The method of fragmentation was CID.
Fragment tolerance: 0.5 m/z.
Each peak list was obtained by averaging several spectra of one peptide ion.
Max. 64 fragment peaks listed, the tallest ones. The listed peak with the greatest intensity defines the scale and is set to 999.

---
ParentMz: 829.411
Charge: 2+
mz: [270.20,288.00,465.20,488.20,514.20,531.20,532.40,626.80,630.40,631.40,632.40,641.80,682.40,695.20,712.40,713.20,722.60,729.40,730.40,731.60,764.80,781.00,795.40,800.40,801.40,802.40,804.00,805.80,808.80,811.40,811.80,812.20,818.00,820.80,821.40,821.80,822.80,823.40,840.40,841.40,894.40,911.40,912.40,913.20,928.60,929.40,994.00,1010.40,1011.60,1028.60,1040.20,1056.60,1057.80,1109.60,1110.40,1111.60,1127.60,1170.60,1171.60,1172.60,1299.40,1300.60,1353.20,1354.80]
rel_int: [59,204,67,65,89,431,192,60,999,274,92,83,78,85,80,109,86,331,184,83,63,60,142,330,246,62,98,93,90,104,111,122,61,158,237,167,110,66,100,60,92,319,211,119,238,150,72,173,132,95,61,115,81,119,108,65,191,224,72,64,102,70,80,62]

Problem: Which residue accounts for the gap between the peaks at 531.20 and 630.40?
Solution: The peaks are 99.20 apart, matching valine (V) with residue mass 99.07.

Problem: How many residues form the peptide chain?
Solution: 15 amino acid residues.

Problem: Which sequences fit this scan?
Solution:
1. ESAAENQQAVVNELR [0.99]

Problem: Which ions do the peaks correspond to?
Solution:
ion	m/z
b3 or y2	288.00
b5	488.20
y4-NH3	514.20
y4	531.20
y5	630.40
y5 M+1	631.40
b7-NH3	713.20
y6	729.40
y14 2+	764.80
y7	800.40
b8-H2O	840.40
b9-H2O	911.40
y8	928.60
b10-H2O	1010.40
b10-H2O M+1	1011.60
b10	1028.60
y9	1056.60
b11-H2O	1109.60
b11	1127.60
y10	1170.60
y10 M+1	1171.60

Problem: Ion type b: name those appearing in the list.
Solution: b5, b10 and b11.